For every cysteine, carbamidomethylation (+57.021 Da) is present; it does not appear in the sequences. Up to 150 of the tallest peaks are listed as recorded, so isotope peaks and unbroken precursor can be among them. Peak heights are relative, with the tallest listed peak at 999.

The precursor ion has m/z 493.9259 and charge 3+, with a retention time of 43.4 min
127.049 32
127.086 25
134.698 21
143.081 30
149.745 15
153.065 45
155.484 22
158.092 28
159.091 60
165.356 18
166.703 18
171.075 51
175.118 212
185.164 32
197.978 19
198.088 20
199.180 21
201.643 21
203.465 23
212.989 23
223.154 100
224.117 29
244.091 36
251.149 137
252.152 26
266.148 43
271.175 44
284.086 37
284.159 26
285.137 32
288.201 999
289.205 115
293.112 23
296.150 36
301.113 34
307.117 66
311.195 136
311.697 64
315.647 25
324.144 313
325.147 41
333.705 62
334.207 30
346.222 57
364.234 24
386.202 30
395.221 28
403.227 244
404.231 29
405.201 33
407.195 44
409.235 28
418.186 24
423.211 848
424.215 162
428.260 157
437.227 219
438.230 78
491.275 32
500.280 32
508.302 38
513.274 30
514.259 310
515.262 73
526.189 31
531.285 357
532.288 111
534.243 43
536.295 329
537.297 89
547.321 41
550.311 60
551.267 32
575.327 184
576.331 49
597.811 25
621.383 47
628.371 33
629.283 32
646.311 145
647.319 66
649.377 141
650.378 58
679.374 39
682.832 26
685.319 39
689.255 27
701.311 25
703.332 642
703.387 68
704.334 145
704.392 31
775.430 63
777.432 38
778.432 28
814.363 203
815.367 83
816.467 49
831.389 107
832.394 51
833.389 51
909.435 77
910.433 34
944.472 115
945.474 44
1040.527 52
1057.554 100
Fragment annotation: y1 175.118 | y2 288.201 | y3 403.227 | y4 531.285 | y4++ 266.148 | y5 646.311 | y6 703.332 | y7 831.389 | y8 944.472 | y9 1057.554 | y10++ 597.811 | b3 423.211 | b4 536.295 | b5 649.377 | b6 777.432 | y1-NH3 158.092 | y2-NH3 271.175 | y3-NH3 386.202 | y4-H2O 513.274 | y4-NH3 514.259 | y5-NH3 629.283 | y6-H2O 685.319 | y7-NH3 814.363 | y7-H2O++ 407.195 | y9-NH3 1040.527 | b3-H2O 405.201 | a4 508.302 | a5 621.383 | internal-HI-CO 223.154 | internal-DQ 244.091 | internal-HI 251.149 | internal-WH-CO 296.150 | internal-QGD 301.113 | internal-WH 324.144 | internal-HIL 364.234 | internal-WHI 437.227 | internal-WHIL 550.311 | imm W 159.091 | internal-HI isotope 252.152 | y2 isotope 289.205 | internal-WH isotope 325.147 | y3 isotope 404.231 | b3 isotope 424.215 | internal-WHI isotope 438.230 | y4-NH3 isotope 515.262 | y4 isotope 532.288 | b4 isotope 537.297 | y5 isotope 647.319 | b5 isotope 650.378 | y6 isotope 704.334 | b6 isotope 778.432 | y7-NH3 isotope 815.367 | y7 isotope 832.394 | y8 isotope 945.474
Peptide call: VWHILQGDQDLR, near certain, 99%
Modified residues: none; Molecular formula: C66H102N20O19; Intensity explained: 77%; Bond coverage: 10 of 11; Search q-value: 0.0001

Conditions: The enzyme used for digestion was trypsin. Measured on Orbitrap Fusion Lumos (HCD).